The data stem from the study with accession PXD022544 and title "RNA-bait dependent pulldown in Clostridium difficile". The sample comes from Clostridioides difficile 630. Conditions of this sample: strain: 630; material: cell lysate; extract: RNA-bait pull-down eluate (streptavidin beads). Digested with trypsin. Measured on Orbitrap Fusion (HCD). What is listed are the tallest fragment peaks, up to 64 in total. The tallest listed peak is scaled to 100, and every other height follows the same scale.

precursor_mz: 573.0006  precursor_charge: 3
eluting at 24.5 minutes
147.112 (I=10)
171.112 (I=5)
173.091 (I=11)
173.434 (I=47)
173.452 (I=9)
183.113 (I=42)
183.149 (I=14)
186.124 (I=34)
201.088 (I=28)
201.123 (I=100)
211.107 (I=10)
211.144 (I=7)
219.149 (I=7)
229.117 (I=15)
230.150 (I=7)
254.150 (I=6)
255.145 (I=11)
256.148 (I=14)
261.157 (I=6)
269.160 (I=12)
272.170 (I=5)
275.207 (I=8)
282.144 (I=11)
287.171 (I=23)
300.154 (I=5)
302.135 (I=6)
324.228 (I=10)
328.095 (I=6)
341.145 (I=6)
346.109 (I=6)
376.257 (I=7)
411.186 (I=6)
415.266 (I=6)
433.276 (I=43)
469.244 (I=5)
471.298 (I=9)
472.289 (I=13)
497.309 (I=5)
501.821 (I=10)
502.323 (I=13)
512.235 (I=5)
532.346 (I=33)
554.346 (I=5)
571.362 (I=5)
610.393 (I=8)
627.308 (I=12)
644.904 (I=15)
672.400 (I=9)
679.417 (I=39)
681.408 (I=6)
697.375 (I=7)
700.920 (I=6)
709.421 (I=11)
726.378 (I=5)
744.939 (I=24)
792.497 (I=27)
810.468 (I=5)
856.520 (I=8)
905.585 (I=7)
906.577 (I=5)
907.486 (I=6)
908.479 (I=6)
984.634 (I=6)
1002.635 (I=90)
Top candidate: EVAETGKPILFVGTKK
Confidence: confident
Also possible: none
Modified residues: none
Mass error: -1.3 ppm
Bond coverage: 12 of 15
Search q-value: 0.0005
Order not fixed by the main ion series: E1-V2, T5-K7
Marked peaks: 201.123 = a2; 1002.635 = y9; 433.276 = y4; 679.417 = y6; 186.124 = internal GK; 532.346 = y5; 201.088 = internal AE; 792.497 = y7; 744.939 = y14 2+; 287.171 = internal TGK; 229.117 = b2; 644.904 = y12 2+; 183.149 = internal PI-CO; 269.160 = internal TGK-H2O; 173.091 = internal AE-CO; 282.144 = b3-H2O; 709.421 = y13 2+; 501.821 = y9 2+; 211.107 = b2-H2O; 324.228 = internal PIL; 147.112 = y1; 471.298 = internal PILF; 275.207 = y2; 230.150 = internal TK; 905.585 = y8; 211.144 = internal PI; 376.257 = y3; 984.634 = y9-H2O; 908.479 = b9-NH3; 700.920 = y13-NH3 2+; 907.486 = b9-H2O; 415.266 = y4-H2O; 411.186 = b4-H2O; 302.135 = internal AET; 171.112 = internal VA; 300.154 = b3; 512.235 = b5-H2O